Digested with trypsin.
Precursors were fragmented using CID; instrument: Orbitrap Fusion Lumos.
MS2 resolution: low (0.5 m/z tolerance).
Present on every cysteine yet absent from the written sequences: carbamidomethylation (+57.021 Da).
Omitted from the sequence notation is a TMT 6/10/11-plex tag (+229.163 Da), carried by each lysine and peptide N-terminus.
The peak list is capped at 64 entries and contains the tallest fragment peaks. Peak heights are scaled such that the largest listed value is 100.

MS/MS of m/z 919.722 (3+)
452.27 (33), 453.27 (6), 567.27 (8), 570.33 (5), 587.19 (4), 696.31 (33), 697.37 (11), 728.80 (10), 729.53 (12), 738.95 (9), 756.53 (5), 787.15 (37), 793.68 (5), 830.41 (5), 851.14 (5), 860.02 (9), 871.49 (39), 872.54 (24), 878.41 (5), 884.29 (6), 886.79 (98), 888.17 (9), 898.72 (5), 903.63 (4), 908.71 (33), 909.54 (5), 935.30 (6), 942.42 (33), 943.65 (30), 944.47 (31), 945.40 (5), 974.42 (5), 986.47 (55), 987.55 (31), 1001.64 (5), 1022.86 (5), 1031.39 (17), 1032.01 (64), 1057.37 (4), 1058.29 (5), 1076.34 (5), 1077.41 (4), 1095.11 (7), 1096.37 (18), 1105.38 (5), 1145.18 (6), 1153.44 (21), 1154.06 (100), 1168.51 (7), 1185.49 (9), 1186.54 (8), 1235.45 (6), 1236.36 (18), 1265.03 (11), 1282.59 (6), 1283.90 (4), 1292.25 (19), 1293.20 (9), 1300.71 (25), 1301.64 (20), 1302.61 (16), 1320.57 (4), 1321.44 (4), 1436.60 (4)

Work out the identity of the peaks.
452.27 -> y3, 453.27 -> y3 13C, 567.27 -> y4, 570.33 -> b3, 696.31 -> y5, 697.37 -> y5 13C, 728.80 -> y11 2+, 729.53 -> b9 2+, 756.53 -> b4, 787.15 -> b10 2+, 851.14 -> b11 2+, 871.49 -> b5, 872.54 -> b5 13C, 886.79 -> y13 2+, 908.71 -> b12 2+, 942.42 -> y7, 986.47 -> b6, 987.55 -> b6 13C, 1001.64 -> y15 2+, 1031.39 -> b14 2+, 1057.37 -> y8, 1096.37 -> b15 2+, 1153.44 -> b16 2+, 1168.51 -> y9-NH3, 1185.49 -> y9, 1186.54 -> y9 13C, 1236.36 -> y18 2+, 1292.25 -> b18 2+

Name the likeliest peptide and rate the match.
{"GPWWDDWERDQDMDEDYNR": "near certain"}

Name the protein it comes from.
YLP motif-containing protein 1 (YLPM1, P49750), residues 1262 to 1280.